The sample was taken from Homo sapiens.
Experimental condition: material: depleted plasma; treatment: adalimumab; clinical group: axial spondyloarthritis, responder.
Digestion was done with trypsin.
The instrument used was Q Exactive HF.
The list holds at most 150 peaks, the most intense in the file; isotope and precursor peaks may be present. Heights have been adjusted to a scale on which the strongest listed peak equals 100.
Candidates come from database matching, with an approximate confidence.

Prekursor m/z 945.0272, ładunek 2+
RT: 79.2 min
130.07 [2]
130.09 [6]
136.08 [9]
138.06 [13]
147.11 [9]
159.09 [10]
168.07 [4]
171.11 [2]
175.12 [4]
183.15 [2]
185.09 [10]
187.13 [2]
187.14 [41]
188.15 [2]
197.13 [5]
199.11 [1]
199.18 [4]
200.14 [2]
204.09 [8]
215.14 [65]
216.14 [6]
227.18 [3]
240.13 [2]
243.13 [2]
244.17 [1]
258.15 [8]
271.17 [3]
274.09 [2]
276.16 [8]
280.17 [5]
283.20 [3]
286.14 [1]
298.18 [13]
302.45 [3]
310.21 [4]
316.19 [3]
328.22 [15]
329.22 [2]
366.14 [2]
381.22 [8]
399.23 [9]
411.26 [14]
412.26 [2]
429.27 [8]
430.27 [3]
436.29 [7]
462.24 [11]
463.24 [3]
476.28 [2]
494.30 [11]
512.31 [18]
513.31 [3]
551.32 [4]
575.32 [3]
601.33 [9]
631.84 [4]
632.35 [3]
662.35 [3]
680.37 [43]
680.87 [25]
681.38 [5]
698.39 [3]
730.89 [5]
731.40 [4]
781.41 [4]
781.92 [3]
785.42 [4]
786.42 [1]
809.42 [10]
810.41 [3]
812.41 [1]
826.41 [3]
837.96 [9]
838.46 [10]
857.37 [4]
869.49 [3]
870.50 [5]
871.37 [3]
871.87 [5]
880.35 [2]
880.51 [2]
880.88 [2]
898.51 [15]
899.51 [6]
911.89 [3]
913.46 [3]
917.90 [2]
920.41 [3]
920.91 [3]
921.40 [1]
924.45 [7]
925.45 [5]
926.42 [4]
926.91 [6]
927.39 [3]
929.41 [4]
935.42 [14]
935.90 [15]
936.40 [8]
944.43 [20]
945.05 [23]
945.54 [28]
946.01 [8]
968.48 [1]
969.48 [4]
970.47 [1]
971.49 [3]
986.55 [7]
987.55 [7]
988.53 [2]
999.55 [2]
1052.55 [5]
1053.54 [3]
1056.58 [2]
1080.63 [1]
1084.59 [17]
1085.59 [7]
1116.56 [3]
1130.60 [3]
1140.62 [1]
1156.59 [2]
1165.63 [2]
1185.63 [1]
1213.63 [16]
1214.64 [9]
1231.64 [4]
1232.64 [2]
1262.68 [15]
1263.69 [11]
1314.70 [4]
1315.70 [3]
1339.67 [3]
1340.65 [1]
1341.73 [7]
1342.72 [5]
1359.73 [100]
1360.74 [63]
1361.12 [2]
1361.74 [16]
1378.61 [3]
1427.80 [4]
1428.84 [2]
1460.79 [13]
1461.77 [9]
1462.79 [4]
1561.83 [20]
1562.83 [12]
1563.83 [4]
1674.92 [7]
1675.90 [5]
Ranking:
* TIITTPPLKDFSLWEK (confident, 99%)
Mods: none
Chemical formula: C90H141N19O25
Intensity explained: 61%
Bond coverage: 14 of 15
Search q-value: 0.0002
Residues the ladder does not order: T1-I2
Ions assigned: 130.09 [y_1-NH3]; 147.11 [y_1]; 159.09 [imm W]; 171.11 [TP-CO internal]; 187.14 [a_2]; 188.15 [a_2+i]; 197.13 [b_2-H2O]; 199.11 [TP internal]; 199.18 [II-CO internal]; 215.14 [b_2]; 216.14 [b_2+i]; 227.18 [II internal]; 258.15 [y_2-H2O]; 276.16 [y_2]; 298.18 [ITT-H2O internal]; 310.21 [b_3-H2O]; 316.19 [ITT internal]; 328.22 [b_3]; 329.22 [b_3+i]; 411.26 [b_4-H2O]; 412.26 [b_4-H2O+i]; 429.27 [b_4]; 430.27 [b_4+i]; 436.29 [PPLK internal]; 462.24 [y_3]; 463.24 [y_3+i]; 512.31 [b_5-H2O]; 513.31 [b_5-H2O+i]; 551.32 [PPLKD internal]; 575.32 [y_4]; 601.33 [PLKDF internal]; 631.84 [y_10^2]; 632.35 [y_10^2+i]; 662.35 [y_5]; 680.37 [y_11^2]; 680.87 [y_11^2+i]; 681.38 [y_11^2+2i]; 698.39 [PPLKDF internal]; 730.89 [y_12^2]; 781.41 [y_13^2]; 781.92 [y_13^2+i]; 809.42 [y_6]; 837.96 [y_14^2]; 838.46 [y_14^2+i]; 924.45 [y_7]; 925.45 [y_7+i]; 1052.55 [y_8]; 1080.63 [b_10]; 1165.63 [y_9]; 1262.68 [y_10]; 1263.69 [y_10+i]; 1341.73 [y_11-H2O]; 1342.72 [y_11-H2O+i]; 1359.73 [y_11]; 1360.74 [y_11+i]; 1361.74 [y_11+2i]; 1427.80 [b_13]; 1460.79 [y_12]; 1561.83 [y_13]; 1562.83 [y_13+i]; 1563.83 [y_13+2i]; 1674.92 [y_14]